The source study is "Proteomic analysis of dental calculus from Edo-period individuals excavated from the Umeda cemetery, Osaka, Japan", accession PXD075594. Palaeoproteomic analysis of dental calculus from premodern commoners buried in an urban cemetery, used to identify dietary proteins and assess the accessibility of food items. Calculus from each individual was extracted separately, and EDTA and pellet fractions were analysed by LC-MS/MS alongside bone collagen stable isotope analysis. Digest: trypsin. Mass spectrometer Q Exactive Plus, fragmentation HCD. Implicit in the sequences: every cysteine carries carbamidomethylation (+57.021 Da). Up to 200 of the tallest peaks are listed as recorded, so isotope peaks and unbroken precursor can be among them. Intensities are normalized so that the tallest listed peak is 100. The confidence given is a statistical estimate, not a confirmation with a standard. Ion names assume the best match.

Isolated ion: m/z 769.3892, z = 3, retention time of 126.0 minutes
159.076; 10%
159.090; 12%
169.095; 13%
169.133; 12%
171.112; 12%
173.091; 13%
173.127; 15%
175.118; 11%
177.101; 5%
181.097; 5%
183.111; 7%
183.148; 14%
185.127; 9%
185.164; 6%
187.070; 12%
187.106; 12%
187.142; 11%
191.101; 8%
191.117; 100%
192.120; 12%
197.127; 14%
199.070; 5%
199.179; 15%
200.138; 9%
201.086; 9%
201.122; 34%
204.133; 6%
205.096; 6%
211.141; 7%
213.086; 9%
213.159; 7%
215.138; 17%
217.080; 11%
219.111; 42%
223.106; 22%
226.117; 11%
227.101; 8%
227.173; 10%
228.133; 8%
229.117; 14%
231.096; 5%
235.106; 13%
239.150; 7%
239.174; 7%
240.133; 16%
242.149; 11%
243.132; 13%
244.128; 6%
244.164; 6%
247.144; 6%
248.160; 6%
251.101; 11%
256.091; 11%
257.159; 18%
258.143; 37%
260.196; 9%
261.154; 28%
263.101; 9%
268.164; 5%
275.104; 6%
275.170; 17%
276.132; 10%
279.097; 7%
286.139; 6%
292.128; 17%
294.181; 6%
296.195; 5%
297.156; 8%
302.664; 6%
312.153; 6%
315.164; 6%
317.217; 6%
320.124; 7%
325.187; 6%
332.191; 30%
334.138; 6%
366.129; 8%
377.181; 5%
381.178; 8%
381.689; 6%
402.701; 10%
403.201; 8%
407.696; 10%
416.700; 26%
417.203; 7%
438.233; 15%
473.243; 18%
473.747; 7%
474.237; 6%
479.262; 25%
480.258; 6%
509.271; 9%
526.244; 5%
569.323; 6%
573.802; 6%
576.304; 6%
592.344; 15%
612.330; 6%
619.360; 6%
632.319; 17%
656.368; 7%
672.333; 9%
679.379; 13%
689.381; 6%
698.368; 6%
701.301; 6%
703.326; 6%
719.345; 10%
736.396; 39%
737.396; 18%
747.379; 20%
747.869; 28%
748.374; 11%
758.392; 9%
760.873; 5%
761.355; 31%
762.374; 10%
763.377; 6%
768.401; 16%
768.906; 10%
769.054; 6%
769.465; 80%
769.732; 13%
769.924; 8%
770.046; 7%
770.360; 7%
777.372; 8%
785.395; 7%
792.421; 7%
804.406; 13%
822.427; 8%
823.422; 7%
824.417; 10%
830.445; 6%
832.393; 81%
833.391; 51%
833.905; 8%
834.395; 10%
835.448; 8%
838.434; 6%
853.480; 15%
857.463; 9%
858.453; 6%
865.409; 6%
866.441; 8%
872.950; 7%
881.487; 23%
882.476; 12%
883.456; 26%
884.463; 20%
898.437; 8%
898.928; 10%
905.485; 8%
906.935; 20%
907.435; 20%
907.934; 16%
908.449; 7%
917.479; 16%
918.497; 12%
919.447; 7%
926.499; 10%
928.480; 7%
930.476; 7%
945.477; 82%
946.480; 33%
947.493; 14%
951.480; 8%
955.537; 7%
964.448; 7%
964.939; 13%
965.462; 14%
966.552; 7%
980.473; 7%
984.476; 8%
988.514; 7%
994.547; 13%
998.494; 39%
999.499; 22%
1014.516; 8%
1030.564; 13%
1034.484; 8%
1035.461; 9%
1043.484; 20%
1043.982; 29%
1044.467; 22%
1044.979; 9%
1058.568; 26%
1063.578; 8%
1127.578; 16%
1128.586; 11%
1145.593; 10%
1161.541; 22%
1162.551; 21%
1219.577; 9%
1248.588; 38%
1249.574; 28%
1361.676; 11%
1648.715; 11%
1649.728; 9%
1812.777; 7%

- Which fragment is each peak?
  261.154 y2, 332.191 y3, 479.262 y4, 240.133 y4++, 592.344 y5, 679.379 y6, 736.396 y7, 883.456 y8, 998.494 y9, 1161.541 y10, 1248.588 y11, 1361.676 y12, 632.319 b6, 761.355 b7, 381.178 b7++, 832.393 b8, 416.700 b8++, 945.477 b9, 473.243 b9++, 1058.568 b10, 1145.593 b11, 244.128 y2-NH3, 315.164 y3-NH3, 866.441 y8-NH3, 980.473 y9-H2O, 672.333 y12-H2O++, 768.401 b8-CH4SO, 407.696 b8-H2O++, 1127.578 b11-H2O, 703.326 b13-H2O++, 777.372 b14-NH3++, 917.479 a9, 1030.564 a10, 258.143 int(SGI), 292.128 int(FGS), 320.124 int(DFG), 366.129 int(SYD), 417.203 b8++ 13C, 473.747 b9++ 13C, 737.396 y7 13C, 833.391 b8 13C, 834.395 b8 13C2, 884.463 y8 13C, 946.480 b9 13C, 999.499 y9 13C, 1128.586 b11-H2O 13C, 1162.551 y10 13C

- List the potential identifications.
    ARM[+15.9949]SGIEALLSYDFGSLFANK (very strong, 99%)

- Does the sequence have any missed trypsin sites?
  After R2; 1 in total.

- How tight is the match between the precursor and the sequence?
  +2.0 ppm, based on a calculated m/z of 769.3877.